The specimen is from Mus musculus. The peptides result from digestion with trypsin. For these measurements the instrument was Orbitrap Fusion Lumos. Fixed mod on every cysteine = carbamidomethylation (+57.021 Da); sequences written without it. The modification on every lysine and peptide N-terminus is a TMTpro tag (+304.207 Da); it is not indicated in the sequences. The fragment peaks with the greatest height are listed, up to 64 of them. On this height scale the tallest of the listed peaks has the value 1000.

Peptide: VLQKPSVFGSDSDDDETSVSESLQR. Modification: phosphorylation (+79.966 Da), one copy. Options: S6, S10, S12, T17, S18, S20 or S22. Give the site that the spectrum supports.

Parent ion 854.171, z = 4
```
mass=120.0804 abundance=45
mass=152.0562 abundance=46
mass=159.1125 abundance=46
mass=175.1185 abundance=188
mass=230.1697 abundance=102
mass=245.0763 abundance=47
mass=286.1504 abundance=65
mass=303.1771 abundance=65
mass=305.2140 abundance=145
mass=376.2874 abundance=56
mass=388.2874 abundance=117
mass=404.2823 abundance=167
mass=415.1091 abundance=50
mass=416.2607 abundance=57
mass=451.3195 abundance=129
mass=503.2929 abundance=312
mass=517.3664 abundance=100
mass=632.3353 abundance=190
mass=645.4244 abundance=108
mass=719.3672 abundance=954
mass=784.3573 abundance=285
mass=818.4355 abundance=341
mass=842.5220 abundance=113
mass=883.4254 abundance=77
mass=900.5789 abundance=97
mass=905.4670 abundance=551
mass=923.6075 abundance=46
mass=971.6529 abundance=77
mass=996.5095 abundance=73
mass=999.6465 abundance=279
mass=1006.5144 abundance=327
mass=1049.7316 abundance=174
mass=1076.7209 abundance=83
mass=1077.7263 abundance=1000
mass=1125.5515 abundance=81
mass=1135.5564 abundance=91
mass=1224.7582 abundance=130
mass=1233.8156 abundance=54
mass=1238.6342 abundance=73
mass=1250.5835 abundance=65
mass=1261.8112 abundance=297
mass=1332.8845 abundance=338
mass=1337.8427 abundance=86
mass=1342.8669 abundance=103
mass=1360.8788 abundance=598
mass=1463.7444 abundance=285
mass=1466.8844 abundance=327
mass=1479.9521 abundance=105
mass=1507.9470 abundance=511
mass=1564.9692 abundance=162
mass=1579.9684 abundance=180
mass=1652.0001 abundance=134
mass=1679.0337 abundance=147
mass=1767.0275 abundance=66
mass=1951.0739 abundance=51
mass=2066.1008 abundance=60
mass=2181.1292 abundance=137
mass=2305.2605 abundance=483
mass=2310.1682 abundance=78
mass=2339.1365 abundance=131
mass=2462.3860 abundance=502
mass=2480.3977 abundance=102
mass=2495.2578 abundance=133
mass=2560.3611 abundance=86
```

The signal assigned to b10 at 1652.0001 and b11 at 1767.0275 is compatible with S12 and not with S10. Ion evidence (y9 at 1006.5144, y10 at 1135.5564 and y11 at 1250.5835) fits S12, not T17. b6 at 1261.8112, b7 at 1360.8788 and b8 at 1507.9470 can be matched with the modification on S12, but not with it on S6. S12 bears the modification, and the peptide is VLQKPSVFGSDS[Phospho]DDDETSVSESLQR.

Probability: 95%
Ion assignments:
120.0804  imm. F
175.1185  y1
245.0763  internal DE
286.1504  y2-NH3
303.1771  y2
305.2140  intact tag
376.2874  a1
404.2823  b1
416.2607  y3
503.2929  y4
517.3664  b2
632.3353  y5
645.4244  b3
719.3672  y6
818.4355  y7
905.4670  y8
1006.5144  y9
1049.7316  a4
1077.7263  b4
1135.5564  y10
1233.8156  a6
1250.5835  y11
1261.8112  b6
1332.8845  a7
1342.8669  b7-H2O
1360.8788  b7
1479.9521  a8
1507.9470  b8
1564.9692  b9
1652.0001  b10
1767.0275  b11
1951.0739  b13-H3PO4
2066.1008  b14-H3PO4
2181.1292  b15-H3PO4
2310.1682  b16-H3PO4